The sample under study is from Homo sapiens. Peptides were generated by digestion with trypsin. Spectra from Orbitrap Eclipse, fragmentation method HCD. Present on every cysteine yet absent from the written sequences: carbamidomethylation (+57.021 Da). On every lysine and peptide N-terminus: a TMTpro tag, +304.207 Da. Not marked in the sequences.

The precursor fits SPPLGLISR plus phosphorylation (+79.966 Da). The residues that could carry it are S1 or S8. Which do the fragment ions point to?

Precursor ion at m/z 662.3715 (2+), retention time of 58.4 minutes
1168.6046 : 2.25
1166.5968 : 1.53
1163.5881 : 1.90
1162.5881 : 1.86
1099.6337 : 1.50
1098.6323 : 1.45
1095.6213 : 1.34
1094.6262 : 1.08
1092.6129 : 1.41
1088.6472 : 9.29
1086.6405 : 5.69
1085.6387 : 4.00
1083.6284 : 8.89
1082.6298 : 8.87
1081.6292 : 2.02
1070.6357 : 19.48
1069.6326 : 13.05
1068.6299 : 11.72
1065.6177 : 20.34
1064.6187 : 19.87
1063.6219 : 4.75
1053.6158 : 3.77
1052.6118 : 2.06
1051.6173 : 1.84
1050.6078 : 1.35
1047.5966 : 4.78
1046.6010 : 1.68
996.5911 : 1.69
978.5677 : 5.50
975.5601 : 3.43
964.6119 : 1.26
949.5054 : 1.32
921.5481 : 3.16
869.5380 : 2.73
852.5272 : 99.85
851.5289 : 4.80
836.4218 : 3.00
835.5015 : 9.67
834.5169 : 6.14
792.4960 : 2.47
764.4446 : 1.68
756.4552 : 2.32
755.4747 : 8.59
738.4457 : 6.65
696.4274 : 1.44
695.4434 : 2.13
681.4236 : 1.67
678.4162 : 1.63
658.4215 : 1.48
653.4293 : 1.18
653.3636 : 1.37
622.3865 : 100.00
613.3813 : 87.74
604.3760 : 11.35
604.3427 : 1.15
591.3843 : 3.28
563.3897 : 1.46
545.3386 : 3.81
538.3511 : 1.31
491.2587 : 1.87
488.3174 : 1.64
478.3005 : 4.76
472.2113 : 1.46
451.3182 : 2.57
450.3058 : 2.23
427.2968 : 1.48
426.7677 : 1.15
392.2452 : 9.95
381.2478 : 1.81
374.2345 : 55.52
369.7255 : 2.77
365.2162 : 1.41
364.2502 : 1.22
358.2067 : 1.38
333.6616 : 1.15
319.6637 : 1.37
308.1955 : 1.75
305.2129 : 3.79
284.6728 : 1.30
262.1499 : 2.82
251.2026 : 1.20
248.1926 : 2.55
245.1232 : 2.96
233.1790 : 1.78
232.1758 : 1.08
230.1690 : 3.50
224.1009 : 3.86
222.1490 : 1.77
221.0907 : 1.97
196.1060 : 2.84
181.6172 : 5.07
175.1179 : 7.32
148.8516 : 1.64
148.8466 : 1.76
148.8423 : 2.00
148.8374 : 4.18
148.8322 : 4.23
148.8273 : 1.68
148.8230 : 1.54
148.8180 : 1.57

Result: site S1, S[Phospho]PPLGLISR. Placement on S1 fits y5 at 545.3386, y7 at 755.4747 and y8 at 852.5272; placement on S8 does not.

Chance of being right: 99%
What each peak is:
- 175.1179: y1
- 245.1232: y2-NH3
- 262.1499: y2
- 305.2129: tag ion
- 308.1955: internal PPL
- 358.2067: y3-NH3
- 365.2162: internal PPLG
- 369.7255: y7-NH3(2+)
- 381.2478: internal PLGL
- 426.7677: y8(2+)
- 472.2113: b1
- 478.3005: internal PPLGL
- 488.3174: y4
- 545.3386: y5
- 591.3843: internal PPLGLI
- 613.3813: precursor-H3PO4(2+)
- 653.3636: precursor-H2O(2+)
- 658.4215: y6
- 681.4236: b4-H3PO4
- 738.4457: b5-H3PO4
- 755.4747: y7
- 834.5169: y8-H2O
- 835.5015: y8-NH3
- 836.4218: b5
- 851.5289: b6-H3PO4
- 852.5272: y8
- 949.5054: b6
- 964.6119: b7-H3PO4